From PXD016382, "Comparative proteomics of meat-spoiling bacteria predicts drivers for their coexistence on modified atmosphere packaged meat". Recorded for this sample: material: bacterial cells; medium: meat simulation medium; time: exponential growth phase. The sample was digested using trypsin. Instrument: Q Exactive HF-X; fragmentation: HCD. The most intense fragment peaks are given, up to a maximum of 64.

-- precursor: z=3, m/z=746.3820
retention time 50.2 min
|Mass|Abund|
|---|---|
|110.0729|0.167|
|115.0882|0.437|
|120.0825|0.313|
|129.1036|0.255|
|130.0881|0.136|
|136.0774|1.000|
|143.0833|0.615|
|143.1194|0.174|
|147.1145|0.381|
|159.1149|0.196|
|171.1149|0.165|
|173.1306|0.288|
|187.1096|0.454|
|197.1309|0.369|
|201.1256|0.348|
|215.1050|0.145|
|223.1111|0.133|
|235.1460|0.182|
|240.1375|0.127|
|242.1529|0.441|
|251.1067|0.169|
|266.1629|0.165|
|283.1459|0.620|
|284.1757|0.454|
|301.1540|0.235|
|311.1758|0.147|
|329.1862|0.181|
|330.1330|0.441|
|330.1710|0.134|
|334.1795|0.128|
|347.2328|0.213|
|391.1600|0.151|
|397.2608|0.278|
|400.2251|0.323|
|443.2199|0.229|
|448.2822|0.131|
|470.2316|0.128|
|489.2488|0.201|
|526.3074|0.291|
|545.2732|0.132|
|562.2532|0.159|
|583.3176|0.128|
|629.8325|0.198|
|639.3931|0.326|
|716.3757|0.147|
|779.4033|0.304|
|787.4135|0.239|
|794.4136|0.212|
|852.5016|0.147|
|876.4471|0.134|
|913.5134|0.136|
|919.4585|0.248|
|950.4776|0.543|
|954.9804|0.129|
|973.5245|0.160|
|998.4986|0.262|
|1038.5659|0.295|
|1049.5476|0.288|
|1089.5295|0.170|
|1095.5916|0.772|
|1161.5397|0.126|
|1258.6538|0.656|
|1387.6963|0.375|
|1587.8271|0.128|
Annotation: 147.11 -> y1; 284.18 -> y2; 397.26 -> y3; 526.31 -> y4; 639.39 -> y5; 852.50 -> y7; 1038.57 -> y9; 1095.59 -> y10; 1258.65 -> y11; 629.83 -> y11++; 1387.70 -> y12; 1587.83 -> y14; 794.41 -> y14++; 919.46 -> y16++; 954.98 -> y17++; 998.50 -> y18++; 143.08 -> b2; 242.15 -> b3; 329.19 -> b4; 400.23 -> b5; 129.10 -> y1-H2O; 130.09 -> y1-NH3; 266.16 -> y2-H2O; 311.18 -> b4-H2O; 115.09 -> a2; 143.12 -> int(AV-CO); 159.11 -> int(VS-CO); 171.11 -> int(AV); 173.13 -> int(SL-CO); 187.11 -> int(VS); 201.13 -> int(SL); 223.11 -> int(SY-CO); 251.11 -> int(SY); 330.17 -> int(SLE); 110.07 -> imm H; 136.08 -> imm Y
Plausible peptides:
1. AAVSASYSLEYGGENVLEIHK: 99%
Mods: none | Error: +10.3 ppm | Share of listed intensity explained: 64% | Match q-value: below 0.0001 | Measured neutral mass: 2236.124 Da | Residues the ladder does not order: S6-Y7, S8-L9, G13-E14, N15-V16
Likely co-fragmented peptide: DVDIVYANIGAEGR (2+), giving 215.11 -> b2; 330.13 -> b3; 443.22 -> b4; 489.25 -> y5; 716.38 -> y7; 787.41 -> y8; 950.48 -> y9; 1049.55 -> y10